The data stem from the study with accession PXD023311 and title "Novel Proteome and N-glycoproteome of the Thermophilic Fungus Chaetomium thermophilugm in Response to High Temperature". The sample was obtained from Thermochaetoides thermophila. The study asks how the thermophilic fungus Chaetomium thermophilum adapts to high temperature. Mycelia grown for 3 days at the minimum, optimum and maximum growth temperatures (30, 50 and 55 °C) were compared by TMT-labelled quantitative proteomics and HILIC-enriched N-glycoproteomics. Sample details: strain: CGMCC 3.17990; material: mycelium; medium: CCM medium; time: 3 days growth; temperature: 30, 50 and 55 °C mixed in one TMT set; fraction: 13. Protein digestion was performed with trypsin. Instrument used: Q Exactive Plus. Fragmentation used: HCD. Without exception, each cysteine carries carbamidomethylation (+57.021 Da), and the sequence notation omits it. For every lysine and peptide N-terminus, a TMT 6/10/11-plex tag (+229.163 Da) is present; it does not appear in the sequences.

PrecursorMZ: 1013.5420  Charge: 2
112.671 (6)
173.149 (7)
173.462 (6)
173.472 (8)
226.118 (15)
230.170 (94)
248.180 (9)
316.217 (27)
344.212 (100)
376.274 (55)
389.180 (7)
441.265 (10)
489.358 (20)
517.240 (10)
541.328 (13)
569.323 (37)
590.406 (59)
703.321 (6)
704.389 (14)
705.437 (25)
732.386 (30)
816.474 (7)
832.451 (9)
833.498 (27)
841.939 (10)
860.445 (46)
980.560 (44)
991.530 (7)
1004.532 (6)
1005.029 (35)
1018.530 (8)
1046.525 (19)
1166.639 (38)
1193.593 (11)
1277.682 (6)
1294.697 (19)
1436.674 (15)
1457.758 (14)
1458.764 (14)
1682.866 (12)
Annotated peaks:
| m/z | ion |
|---|---|
| 376.27 | y1 +K |
| 489.36 | y2 +L |
| 590.41 | y3 +T |
| 705.44 | y4 +D |
| 833.50 | y5 +Q |
| 980.56 | y6 +F |
| 1166.64 | y7 +W |
| 1294.70 | y8 +Q |
| 1457.76 | y9 +Y |
| 1682.87 | y11 +PQ |
| 841.94 | y11^2 |
| 344.21 | b1 +N |
| 441.27 | b2 +P |
| 569.32 | b3 +Q |
| 732.39 | b4 +Y |
| 860.45 | b5 +Q |
| 1046.53 | b6 +W |
| 1193.59 | b7 +F |
| 1436.67 | b9 +QD |
| 316.22 | a1 |
| 541.33 | a3 |
| 704.39 | a4 |
| 832.45 | a5 |
| 1018.53 | a6 |
| 1004.53 | p-H2O^2 |
| 1005.03 | p-NH3^2 |
| 226.12 | PQ internal |
| 389.18 | PQY internal |
| 517.24 | PQYQ internal |
| 703.32 | PQYQW internal |
| 230.17 | cleaved tag |
| 1458.76 | y9+i |
Interpretation: NPQYQWFQDTLK
How sure: confident
Modifications: only the fixed ones
Formula: C89[13C]8H142N20[15N]2O25
Monoisotopic mass: 2025.0726 Da
Error: -1.5 ppm
Bonds covered: 11 of 11
From protein: glutamate--tRNA ligase (CTHT_0024950, G0S5P0)
Order not fixed by the main ion series: none